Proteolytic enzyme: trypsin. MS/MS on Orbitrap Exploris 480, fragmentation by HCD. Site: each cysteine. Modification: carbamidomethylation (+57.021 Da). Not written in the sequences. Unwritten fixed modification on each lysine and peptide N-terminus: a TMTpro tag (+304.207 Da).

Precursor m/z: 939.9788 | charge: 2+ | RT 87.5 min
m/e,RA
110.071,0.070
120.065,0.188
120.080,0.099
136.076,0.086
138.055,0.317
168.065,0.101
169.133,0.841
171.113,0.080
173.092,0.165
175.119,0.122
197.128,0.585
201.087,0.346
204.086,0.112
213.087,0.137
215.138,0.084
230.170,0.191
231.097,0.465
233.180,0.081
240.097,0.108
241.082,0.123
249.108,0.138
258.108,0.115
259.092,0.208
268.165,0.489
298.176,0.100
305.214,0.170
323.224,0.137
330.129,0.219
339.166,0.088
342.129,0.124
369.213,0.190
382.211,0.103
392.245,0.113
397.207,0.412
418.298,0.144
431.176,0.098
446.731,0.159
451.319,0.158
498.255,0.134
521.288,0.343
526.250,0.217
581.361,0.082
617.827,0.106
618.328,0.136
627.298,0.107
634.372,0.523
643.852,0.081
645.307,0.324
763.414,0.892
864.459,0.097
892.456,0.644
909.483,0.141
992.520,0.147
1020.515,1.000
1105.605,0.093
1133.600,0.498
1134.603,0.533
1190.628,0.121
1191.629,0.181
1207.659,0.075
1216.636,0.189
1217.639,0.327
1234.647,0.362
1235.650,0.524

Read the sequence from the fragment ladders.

The precursor appears at m/z 939.9788 with charge 2+; its neutral mass is 1877.943 Da.

Stepping through the y ions from the C-terminus, beginning from water plus a proton (19.018):
y1 120.065: +101.047 = T
y2 249.108: +129.043 = E
y 645.307: +396.199 = a gap (residues unknown)
Step from the final y ion to the whole peptide (MH+): 1233.64 = a gap (residues unknown)

b series, reading in from the N-terminus, initial value a proton (1.007):
b1 392.245: +391.238 = S with the terminal +304.21
b2 521.288: +129.043 = E
b3 634.372: +113.084 = L/I
b4 763.414: +129.042 = E
b5 892.456: +129.042 = E
b6 1020.515: +128.059 = Q
b7 1133.600: +113.085 = L/I
b8 1234.647: +101.047 = T

The steps fix SELEEQLT<396.199>ET, where a mass stands for residues that they leave open. I and L are not distinguished.

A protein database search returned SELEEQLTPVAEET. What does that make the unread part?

Gap 396.199 -> PVAE (396.201)
Calculated mass 1877.943 Da; observed 1877.943 Da.

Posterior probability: 0.99
Ion assignments: 1020.515 is b6, 763.414 is b4, 169.133 is int(PV-28), 892.456 is b5, 197.128 is int(PV), 1134.603 is b7 iso1, 1235.650 is b8 iso1, 634.372 is b3, 1133.600 is b7, 268.165 is int(PVA), 231.097 is y2-18, 397.207 is int(PVAE), 1234.647 is b8, 201.087 is int(AE), 521.288 is b2, 645.307 is y6, 330.129 is int(AEE), 526.250 is int(PVAEE), 259.092 is int(EE), 369.213 is int(TPVA), 1216.636 is b8-18, 120.065 is y1, 305.214 is whole tag, 173.092 is int(AE-28), 992.520 is a6, 249.108 is y2, 241.082 is int(EE-18), 258.108 is int(EQ), 392.245 is b1, 240.097 is int(EQ-18), 627.298 is y6-18, 298.176 is int(TPV), 431.176 is y4-18, 864.459 is a5, 1105.605 is a7, 215.138 is int(LT), 171.113 is int(VA)